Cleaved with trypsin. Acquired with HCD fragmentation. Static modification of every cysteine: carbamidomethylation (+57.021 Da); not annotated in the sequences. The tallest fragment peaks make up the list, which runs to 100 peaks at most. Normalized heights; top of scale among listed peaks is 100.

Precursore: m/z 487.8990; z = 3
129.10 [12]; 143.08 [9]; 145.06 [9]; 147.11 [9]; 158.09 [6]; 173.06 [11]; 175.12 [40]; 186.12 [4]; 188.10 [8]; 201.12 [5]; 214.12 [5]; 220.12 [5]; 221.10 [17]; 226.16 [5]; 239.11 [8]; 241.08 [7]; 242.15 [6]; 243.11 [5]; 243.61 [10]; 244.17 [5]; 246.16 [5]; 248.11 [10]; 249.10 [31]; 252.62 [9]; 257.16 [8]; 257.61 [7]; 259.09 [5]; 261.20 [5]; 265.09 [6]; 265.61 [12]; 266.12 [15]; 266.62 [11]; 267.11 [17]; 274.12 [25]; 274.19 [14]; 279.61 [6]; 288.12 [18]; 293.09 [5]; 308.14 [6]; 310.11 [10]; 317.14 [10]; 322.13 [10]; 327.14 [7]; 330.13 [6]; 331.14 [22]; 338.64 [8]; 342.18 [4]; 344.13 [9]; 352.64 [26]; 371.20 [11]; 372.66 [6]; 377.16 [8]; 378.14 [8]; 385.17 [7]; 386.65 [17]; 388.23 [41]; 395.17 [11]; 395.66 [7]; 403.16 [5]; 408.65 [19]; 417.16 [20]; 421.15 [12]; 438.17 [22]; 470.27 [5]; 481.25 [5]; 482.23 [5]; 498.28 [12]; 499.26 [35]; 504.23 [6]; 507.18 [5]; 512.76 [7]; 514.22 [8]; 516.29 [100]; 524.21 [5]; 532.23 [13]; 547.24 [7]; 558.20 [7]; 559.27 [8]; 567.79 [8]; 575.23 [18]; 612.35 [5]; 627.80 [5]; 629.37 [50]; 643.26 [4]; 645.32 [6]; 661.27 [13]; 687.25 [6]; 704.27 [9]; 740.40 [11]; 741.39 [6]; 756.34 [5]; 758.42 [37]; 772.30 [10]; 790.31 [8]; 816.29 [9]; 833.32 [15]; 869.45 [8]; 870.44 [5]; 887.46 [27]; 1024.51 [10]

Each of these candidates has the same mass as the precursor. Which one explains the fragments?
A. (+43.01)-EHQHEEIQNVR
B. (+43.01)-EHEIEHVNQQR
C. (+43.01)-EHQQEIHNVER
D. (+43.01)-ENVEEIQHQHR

A - (+43.01)-EHQHEEIQNVR. Matching the b and y ions to the spectrum gives 19 for A, 4 for B, 7 for C and 3 for D.

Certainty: near certain
Peak annotations: 145.06: a1; 158.09: y1-17; 173.06: b1; 175.12: y1; 186.12: internal NV-28; 214.12: internal NV; 239.11: internal HE-28; 241.08: internal EE-18; 242.15: internal IQ; 243.11: internal QN; 249.10: internal HE-18; 257.16: y2-17; 259.09: internal EE; 266.12: internal HQ; 267.11: internal HE; 274.19: y2; 279.61: b4-17(2+); 288.12: b4(2+); 310.11: b2; 342.18: y8(3+); 344.13: b5-17(2+); 352.64: b5(2+); 371.20: y3-17; 377.16: internal QHE-18; 388.23: y3; 395.17: internal QHE; 408.65: b6-17(2+); 417.16: b6(2+); 421.15: b3-17; 438.17: b3; 498.28: y4-18; 499.26: y4-17; 512.76: y8(2+); 516.29: y4; 524.21: internal QHEE; 532.23: internal HQHE; 547.24: a4; 558.20: b4-17; 567.79: y9-18(2+); 575.23: b4; 612.35: y5-17; 629.37: y5; 645.32: y10(2+); 687.25: b5-17; 704.27: b5; 740.40: y6-18; 741.39: y6-17; 758.42: y6; 816.29: b6-17; 833.32: b6; 869.45: y7-18; 870.44: y7-17; 887.46: y7; 1024.51: y8